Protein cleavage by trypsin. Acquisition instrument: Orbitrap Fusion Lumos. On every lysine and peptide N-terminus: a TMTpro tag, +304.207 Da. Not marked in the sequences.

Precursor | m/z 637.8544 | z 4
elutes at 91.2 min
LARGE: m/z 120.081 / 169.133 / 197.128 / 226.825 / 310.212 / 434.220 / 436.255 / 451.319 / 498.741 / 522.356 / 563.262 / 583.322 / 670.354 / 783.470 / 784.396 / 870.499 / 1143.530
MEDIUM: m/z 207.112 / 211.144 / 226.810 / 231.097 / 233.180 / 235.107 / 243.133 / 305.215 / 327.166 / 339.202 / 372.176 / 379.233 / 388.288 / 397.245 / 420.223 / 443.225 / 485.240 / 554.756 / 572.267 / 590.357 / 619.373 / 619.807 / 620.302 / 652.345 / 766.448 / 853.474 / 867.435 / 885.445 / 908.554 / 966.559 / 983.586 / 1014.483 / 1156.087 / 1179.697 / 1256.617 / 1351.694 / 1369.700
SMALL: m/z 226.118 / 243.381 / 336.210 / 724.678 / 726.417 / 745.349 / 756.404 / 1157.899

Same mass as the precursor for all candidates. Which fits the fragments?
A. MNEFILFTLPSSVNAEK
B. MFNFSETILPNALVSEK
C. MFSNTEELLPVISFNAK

C - MFSNTEELLPVISFNAK.

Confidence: high, 99%
Matched peaks: [(451.319, "y1 +K"), (522.356, "y2 +A"), (783.470, "y4 +FN"), (870.499, "y5 +S"), (983.586, "y6 +I"), (1179.697, "y8 +PV"), (590.357, "y8^2+"), (436.255, "b1 +M"), (583.322, "b2 +F"), (670.354, "b3 +S"), (784.396, "b4 +N"), (885.445, "b5 +T"), (1014.483, "b6 +E"), (1143.530, "b7 +E"), (1256.617, "b8 +L"), (1369.700, "b9 +L"), (619.373, "y3-17"), (766.448, "y4-17"), (853.474, "y5-17"), (966.559, "y6-17"), (652.345, "b3-18"), (867.435, "b5-18"), (1351.694, "b9-18"), (756.404, "a4"), (169.133, "PV-28 internal"), (197.128, "PV internal"), (207.112, "FS-28 internal"), (211.144, "LP internal"), (231.097, "TE internal"), (235.107, "FS internal"), (243.133, "EL internal"), (310.212, "LPV internal"), (372.176, "EEL internal"), (397.245, "PVIS internal"), (120.081, "immonium F"), (305.215, "cleaved tag")]